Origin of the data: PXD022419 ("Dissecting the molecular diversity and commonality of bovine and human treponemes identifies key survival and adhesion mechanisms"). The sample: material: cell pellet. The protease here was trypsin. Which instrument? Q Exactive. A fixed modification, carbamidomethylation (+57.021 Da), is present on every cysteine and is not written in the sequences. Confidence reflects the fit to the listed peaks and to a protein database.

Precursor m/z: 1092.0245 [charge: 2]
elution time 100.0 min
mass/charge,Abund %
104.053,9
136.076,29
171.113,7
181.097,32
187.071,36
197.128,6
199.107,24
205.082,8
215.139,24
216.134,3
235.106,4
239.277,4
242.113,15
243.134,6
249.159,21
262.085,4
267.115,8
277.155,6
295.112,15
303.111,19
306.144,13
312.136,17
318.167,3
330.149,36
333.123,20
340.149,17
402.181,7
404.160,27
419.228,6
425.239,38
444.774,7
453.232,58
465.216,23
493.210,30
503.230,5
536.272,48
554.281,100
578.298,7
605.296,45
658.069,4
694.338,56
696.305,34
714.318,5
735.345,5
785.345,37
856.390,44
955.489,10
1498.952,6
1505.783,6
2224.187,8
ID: [Gln->pyro-Glu]-QDLITCAAVYAALPTMYIEG (90%)
Modified residues: cyclisation to pyroglutamate on the N-terminus
Formula: C98H151N21O31S2
Mass error: +0.8 ppm
Matched intensity: 80%
Bond coverage: 8 of 19
From protein: Putative peptidase (ygeY, A0A0B7GUD4)
Protein positions: 421-440
Measured neutral mass: 2182.034 Da
Stretches of unproven order: Q1-L3, V9-Y17, E19-G20
Fragment matches:
m/z 205.08: y2
m/z 318.17: y3
m/z 340.15: b3
m/z 453.23: b4
m/z 554.28: b5
m/z 714.32: b6
m/z 785.35: b7
m/z 856.39: b8
m/z 187.07: y2-H2O
m/z 536.27: b5-H2O
m/z 696.31: b6-H2O
m/z 425.24: a4
m/z 171.11: internal AV
m/z 181.10: internal PT-H2O
m/z 197.13: internal IT-H2O
m/z 199.11: internal PT
m/z 215.14: internal IT
m/z 235.11: internal YA
m/z 243.13: internal IE
m/z 249.16: internal YI-CO
m/z 262.09: internal TC
m/z 267.12: internal MY-CO
m/z 277.16: internal YI
m/z 295.11: internal MY
m/z 303.11: internal CAA
m/z 306.14: internal YAA
m/z 312.14: internal PTM-H2O
m/z 330.15: internal PTM
m/z 333.12: internal TCA
m/z 402.18: internal CAAV
m/z 404.16: internal TCAA
m/z 419.23: internal YAAL
m/z 493.21: internal PTMY
m/z 104.05: imm(M)
m/z 136.08: imm(Y)